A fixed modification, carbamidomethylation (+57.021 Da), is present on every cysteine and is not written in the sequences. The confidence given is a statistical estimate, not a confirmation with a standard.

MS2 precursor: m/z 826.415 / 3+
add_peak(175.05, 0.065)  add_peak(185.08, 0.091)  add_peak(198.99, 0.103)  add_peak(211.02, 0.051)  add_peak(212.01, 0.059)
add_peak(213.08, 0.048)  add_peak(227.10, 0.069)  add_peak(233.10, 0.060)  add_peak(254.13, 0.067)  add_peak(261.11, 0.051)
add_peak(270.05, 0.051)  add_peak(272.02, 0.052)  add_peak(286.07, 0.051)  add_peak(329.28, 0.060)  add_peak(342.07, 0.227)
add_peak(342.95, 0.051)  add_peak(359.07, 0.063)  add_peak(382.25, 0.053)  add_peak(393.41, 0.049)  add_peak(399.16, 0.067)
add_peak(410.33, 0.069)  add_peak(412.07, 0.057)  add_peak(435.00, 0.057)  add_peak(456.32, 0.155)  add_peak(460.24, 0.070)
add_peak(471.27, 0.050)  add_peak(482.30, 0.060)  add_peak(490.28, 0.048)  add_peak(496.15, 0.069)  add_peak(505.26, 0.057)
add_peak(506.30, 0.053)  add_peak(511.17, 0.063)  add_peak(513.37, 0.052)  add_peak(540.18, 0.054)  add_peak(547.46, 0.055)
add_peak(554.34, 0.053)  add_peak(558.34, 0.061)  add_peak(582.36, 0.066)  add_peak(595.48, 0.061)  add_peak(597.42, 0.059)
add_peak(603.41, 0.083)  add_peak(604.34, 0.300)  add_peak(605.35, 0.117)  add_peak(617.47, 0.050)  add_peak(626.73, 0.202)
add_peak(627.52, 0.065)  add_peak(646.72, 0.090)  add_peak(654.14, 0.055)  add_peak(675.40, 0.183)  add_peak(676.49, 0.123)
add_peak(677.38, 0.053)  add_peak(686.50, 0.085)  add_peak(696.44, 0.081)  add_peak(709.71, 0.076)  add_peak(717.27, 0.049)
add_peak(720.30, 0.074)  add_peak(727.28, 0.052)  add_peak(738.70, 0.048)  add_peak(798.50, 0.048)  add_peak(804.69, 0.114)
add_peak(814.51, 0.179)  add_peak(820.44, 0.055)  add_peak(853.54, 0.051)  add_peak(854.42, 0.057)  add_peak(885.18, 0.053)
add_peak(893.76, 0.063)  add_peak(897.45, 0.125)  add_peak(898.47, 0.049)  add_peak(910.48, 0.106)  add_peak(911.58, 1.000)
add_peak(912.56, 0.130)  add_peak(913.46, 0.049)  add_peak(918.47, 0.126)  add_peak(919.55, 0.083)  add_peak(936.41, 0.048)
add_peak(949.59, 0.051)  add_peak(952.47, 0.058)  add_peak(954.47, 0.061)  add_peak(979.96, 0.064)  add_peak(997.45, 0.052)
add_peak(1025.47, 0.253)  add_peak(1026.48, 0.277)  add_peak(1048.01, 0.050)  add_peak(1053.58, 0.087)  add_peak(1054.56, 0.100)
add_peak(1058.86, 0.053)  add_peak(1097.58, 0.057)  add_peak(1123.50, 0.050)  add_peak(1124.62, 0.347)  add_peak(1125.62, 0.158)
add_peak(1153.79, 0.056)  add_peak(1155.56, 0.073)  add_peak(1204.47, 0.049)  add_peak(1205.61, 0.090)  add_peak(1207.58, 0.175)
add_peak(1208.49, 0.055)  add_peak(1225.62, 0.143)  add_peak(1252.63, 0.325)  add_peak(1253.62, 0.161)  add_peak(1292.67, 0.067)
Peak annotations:
y(1)	185.08
b(3)-H2O	254.13
y(8) 2+	456.32
y(4)	558.34
a(6)	603.41
b(11)-H2O 2+	604.34
y(11) 2+	626.73
y(5)	686.50
y(7)	814.51
b(8)	897.45
b(8) 13C	898.47
y(8)	911.58
y(8) 13C	912.56
b(9)	1025.47
y(9)	1026.48
b(10)	1124.62
b(10) 13C	1125.62
y(10)	1155.56
b(11)-H2O	1207.58
b(11)-H2O 13C	1208.49
b(11)	1225.62
y(11)	1252.63
y(11) 13C	1253.62
Proposed peptide: GLTMLDHEQVTPEDPGAQFLIR(+10.01), 99%
PTMs: a heavy SILAC label on R22
Molecular formula: C102[13C]6H171N25[15N]4O35S
Calculated monoisotopic mass: 2476.2296 Da
Bonds covered: 11 of 21
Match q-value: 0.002
Protein: SUMO-activating enzyme subunit 1 (SAE1, Q9UBE0)
Precursor neutral mass: 2476.223 Da

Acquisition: Source species: Homo sapiens. Conditions of this sample: strain: HEK293 Flp-In T-REx; material: whole cell lysate; medium: SILAC DMEM high glucose with 10% dialyzed FBS; time: 72 h after siRNA transfection; silac mix: TRABD siRNA versus non-targeting siRNA. The digesting enzyme was trypsin. Note that the data were acquired on Orbitrap Ascend with HCD fragmentation. Fragment m/z values are accurate only to about 0.5.